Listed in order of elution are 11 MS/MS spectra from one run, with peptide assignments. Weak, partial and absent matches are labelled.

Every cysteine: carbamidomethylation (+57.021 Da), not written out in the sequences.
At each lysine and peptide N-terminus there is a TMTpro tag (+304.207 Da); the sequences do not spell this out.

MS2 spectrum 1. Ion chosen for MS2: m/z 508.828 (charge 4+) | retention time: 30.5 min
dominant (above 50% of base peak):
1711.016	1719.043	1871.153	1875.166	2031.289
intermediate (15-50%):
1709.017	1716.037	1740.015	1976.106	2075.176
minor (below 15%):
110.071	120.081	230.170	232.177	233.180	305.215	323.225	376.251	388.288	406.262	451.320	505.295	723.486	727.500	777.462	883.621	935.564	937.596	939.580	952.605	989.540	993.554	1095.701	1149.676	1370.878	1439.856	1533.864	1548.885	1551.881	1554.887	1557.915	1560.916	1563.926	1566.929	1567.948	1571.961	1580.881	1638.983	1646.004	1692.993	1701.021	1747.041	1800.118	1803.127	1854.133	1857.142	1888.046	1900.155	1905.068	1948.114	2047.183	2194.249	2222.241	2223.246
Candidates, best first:
  AEKPDKK | good, 90%
Stretches of unproven order: P4-D5
Assignments: whole tag 305.215, b1 376.251, y1 451.320, b2 505.295, y2 883.621, b3 937.596, y4 1095.701, b5 1149.676

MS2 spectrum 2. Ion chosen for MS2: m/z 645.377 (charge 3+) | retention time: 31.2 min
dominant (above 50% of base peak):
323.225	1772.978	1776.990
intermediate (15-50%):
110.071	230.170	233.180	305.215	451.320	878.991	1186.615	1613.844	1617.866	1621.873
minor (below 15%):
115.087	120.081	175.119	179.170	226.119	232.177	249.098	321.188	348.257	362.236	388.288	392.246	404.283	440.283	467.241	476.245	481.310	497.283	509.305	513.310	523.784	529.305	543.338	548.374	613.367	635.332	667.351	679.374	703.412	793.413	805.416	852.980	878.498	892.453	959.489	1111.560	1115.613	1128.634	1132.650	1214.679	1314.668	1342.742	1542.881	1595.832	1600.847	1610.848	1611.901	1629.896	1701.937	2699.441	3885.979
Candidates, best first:
  SHRNSSAVSPKR | tentative, 50%
Assignments: imm. H 110.071, y1 175.119, whole tag 305.215, b1 392.246, y6++ 481.310, b2 529.305, y10++ 703.412, y11 1542.881

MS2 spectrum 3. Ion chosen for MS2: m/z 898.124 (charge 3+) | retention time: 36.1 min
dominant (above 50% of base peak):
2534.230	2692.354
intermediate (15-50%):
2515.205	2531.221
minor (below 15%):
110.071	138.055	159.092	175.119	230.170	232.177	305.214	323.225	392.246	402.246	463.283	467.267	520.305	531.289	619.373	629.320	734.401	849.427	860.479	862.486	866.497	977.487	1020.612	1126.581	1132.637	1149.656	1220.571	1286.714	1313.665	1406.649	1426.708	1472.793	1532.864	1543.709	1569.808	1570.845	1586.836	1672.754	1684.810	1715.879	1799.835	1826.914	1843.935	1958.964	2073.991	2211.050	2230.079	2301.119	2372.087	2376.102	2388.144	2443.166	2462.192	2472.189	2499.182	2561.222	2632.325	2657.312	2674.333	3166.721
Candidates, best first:
  SAGVDDQENWHEGKENIR | firm, 99%
Stretches of unproven order: G13-K14, N16-I17
Assignments: imm. H 110.071, imm. W 159.092, y1 175.119, whole tag 305.214, b1 392.246, y3 402.246, b2 463.283, b3 520.305, y4 531.289, b4 619.373, b5 734.401, b6 849.427, b7 977.487, y6 1020.612, y7-NH3 1132.637, y7 1149.656, b9 1220.571, y8 1286.714, b10 1406.649, y9 1472.793, b11 1543.709, y10-NH3 1569.808, y10 1586.836, b12 1672.754, y11 1715.879, y12-NH3 1826.914, y12 1843.935, y13 1958.964, y14 2073.991, y16 2230.079, y17 2301.119, b16-NH3 2388.144, precursor 2692.354

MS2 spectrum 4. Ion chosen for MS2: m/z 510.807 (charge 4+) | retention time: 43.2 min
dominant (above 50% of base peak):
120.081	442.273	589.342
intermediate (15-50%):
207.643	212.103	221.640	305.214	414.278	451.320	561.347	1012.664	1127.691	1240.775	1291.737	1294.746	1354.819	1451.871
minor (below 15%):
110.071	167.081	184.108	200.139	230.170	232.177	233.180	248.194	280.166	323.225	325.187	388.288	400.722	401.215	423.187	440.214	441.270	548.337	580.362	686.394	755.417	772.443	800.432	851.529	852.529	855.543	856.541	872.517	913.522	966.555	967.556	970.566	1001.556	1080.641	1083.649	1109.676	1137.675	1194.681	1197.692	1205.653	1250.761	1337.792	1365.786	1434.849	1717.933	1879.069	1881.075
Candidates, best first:
  HFPNIDKEK | firm, 99%
Stretches of unproven order: none
Assignments: imm. H 110.071, imm. F 120.081, internal PN-CO 184.108, internal PN 212.103, b1++ 221.640, whole tag 305.214, internal PNI 325.187, b4++ 400.722, a1 414.278, internal PNID 440.214, b1 442.273, y1 451.320, internal DK 548.337, a2 561.347, y2 580.362, b2 589.342, b3 686.394, a4 772.443, b4 800.432, internal PNIDK 872.517, b5 913.522, internal PNIDKE 1001.556, y3 1012.664, y4-H2O 1109.676, y4 1127.691, y5 1240.775, y6-NH3 1337.792, y6 1354.819, y7-NH3 1434.849, y7 1451.871

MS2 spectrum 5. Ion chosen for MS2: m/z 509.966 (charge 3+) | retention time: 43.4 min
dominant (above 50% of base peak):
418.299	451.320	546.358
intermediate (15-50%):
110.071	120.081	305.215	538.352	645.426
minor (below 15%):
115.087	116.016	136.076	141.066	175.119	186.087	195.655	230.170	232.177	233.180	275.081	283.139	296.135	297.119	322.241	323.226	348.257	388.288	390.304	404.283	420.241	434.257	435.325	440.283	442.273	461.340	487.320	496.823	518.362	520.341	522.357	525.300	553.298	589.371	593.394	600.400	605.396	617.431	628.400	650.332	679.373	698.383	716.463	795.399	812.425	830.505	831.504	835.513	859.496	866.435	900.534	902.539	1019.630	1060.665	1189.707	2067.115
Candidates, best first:
  IQVANCSK | firm, 99%
Stretches of unproven order: none
Assignments: internal AN 186.087, internal NC 275.081, whole tag 305.215, a1 390.304, b1 418.299, y1 451.320, a2 518.362, y2-H2O 520.341, y2 538.352, b2 546.358, a3 617.431, b3-NH3 628.400, b3 645.426, y3 698.383, b4 716.463, y4-NH3 795.399, y4 812.425, b5 830.505, y5-NH3 866.435

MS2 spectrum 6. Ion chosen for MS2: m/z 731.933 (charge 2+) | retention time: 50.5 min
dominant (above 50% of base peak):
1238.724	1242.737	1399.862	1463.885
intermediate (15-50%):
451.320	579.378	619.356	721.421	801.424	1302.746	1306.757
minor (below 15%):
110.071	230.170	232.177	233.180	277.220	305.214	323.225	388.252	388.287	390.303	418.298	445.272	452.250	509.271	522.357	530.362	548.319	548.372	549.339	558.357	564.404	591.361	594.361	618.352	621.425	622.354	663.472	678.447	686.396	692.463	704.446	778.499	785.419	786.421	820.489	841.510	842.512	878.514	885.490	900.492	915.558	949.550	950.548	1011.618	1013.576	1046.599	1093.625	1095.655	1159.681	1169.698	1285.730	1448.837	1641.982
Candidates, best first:
  M(+15.99)GIYVGAK | good, 90%
Stretches of unproven order: none
Assignments: whole tag 305.214, b2-CH4SO 445.272, y1 451.320, b1 452.250, b2 509.271, y2 522.357, b3-CH4SO 558.357, y3 579.378, a3 594.361, b3 622.354, y4 678.447, b4-CH4SO 721.421, b4 785.419, b5-CH4SO 820.489, y5 841.510, y7 1011.618

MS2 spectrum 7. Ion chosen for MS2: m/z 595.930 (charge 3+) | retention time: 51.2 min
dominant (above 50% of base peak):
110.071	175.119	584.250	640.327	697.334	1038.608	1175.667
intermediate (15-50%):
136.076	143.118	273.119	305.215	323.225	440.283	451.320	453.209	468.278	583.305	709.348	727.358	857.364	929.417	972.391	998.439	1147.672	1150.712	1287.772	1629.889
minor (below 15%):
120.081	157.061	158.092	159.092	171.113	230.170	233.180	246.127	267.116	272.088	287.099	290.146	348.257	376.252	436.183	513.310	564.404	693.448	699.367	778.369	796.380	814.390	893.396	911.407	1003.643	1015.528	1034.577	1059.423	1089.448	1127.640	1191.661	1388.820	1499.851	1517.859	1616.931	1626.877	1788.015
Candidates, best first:
  YDGSSDCLMYDR | firm, 99%
Stretches of unproven order: none
Assignments: imm. Y 136.076, y1-NH3 158.092, y1 175.119, y2-NH3 273.119, y2 290.146, whole tag 305.215, y3-NH3 436.183, a1 440.283, y3 453.209, b1 468.278, b2 583.305, y4 584.250, b3 640.327, y5 697.334, a4 699.367, b4-H2O 709.348, b4 727.358, b5-H2O 796.380, b5 814.390, y6 857.364, precursor++ 893.396, b6-H2O 911.407, b6 929.417, y7 972.391, y8 1059.423, b7 1089.448

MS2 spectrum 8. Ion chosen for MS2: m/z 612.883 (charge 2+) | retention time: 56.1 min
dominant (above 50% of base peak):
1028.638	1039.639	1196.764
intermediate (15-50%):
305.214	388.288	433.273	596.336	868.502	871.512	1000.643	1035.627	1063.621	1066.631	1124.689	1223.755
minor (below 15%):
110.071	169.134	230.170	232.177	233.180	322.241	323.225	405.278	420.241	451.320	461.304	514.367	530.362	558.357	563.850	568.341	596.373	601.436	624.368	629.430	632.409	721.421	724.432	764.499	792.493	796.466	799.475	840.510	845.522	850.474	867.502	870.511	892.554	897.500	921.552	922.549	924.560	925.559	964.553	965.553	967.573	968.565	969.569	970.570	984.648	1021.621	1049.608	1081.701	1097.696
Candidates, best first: no confident match

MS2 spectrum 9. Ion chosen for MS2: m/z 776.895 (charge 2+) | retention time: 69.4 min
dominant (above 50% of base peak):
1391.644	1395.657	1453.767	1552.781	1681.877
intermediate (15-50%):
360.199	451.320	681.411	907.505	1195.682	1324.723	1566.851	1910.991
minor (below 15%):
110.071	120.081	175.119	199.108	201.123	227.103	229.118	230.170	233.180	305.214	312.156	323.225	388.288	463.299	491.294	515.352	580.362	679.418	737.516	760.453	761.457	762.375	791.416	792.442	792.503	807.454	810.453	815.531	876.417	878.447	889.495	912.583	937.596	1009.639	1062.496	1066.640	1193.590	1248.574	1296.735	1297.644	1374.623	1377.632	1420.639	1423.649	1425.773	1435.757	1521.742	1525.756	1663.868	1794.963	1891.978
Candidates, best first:
  WWNSLSDGQR | good, 90%
Stretches of unproven order: L5-D7, G8-Q9
Assignments: y1 175.119, whole tag 305.214, y3 360.199, a1 463.299, b1 491.294, y7 762.375, b3 791.416, y8 876.417, b4 878.447, y9 1062.496, b7 1193.590, precursor 1552.781

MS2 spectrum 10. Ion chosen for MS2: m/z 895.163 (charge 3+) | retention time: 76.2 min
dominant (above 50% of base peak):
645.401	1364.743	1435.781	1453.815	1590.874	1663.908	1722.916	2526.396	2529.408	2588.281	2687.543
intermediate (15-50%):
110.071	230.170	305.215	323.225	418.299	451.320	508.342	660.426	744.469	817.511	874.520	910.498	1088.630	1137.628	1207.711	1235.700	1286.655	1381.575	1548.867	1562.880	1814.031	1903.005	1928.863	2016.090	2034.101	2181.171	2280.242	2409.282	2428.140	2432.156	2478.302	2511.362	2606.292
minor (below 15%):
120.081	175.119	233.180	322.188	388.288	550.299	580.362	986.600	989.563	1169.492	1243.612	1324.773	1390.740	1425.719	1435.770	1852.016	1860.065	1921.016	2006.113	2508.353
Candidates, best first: no peptide assigned

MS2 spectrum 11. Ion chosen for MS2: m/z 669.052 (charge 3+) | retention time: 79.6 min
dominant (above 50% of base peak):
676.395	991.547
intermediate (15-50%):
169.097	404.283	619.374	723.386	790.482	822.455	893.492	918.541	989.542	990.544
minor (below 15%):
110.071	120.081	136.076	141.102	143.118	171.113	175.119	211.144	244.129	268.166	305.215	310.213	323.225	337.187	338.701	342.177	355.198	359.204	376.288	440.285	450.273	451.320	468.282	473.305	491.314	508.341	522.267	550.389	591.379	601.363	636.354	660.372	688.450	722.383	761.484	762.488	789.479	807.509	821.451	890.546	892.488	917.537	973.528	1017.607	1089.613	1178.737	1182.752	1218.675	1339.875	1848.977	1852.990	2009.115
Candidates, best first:
  VSQGLQVPAVSLYPSR | firm, 99%
Stretches of unproven order: S11-L12, P14-S15
Assignments: imm. Y 136.076, y1 175.119, internal VPA 268.166, whole tag 305.215, y3-NH3 342.177, internal PAVS 355.198, y3 359.204, a1 376.288, b1 404.283, internal PAVSL 468.282, b2-H2O 473.305, b2 491.314, y4 522.267, a3 591.379, b3-H2O 601.363, b3 619.374, b4 676.395, y6 722.383, a5 761.484, b5 789.479, y7 821.451, y8 892.488, b6 917.537, y9 989.542

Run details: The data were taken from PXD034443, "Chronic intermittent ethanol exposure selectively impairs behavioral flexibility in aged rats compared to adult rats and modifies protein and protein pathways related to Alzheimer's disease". Sample from Rattus norvegicus. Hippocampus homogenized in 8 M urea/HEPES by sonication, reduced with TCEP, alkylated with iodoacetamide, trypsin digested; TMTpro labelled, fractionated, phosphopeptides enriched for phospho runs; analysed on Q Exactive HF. Sample details: material: hippocampus; time: aged (70 weeks old at start); tmt mix: ethanol gavage and water gavage rats; fraction: 12. Cleavage enzyme: trypsin. The instrument was Q Exactive HF.